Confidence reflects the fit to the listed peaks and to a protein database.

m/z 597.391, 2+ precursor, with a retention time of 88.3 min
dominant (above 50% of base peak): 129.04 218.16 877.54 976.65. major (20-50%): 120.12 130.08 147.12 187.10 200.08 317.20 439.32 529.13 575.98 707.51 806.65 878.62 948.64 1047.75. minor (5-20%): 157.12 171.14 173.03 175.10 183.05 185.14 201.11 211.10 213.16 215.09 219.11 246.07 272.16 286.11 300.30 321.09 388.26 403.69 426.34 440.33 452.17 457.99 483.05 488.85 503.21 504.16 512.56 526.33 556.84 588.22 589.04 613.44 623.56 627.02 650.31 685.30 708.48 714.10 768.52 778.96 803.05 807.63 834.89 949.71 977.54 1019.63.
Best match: (+43.01)-LLRPALVAVAK - 80%; or other - 20%
Precursor neutral mass: 1192.767 Da
Fragment assignments: [(147.12, "y1"), (218.16, "y2"), (317.20, "y3"), (388.26, "y4"), (768.52, "y8"), (157.12, "b1"), (426.34, "b3"), (707.51, "b6"), (806.65, "b7"), (877.54, "b8"), (439.32, "b8++"), (976.65, "b9"), (488.85, "b9++"), (1047.75, "b10"), (200.08, "y2-H2O"), (300.30, "y3-NH3"), (129.04, "a1"), (708.48, "b6 13C"), (807.63, "b7 13C"), (878.62, "b8 13C"), (977.54, "b9 13C")]

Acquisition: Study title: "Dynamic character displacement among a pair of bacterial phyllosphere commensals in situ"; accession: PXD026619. The study's record names Rhizobium sp. Leaf68 and Sphingomonas sp. Leaf257. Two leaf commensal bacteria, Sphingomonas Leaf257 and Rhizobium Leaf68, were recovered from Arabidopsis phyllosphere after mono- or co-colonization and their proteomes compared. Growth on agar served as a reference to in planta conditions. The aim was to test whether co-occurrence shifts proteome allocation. Protease for the digest: trypsin. Fragmentation by HCD; spectra measured on Orbitrap Fusion. Fragment tolerance: 0.5 m/z.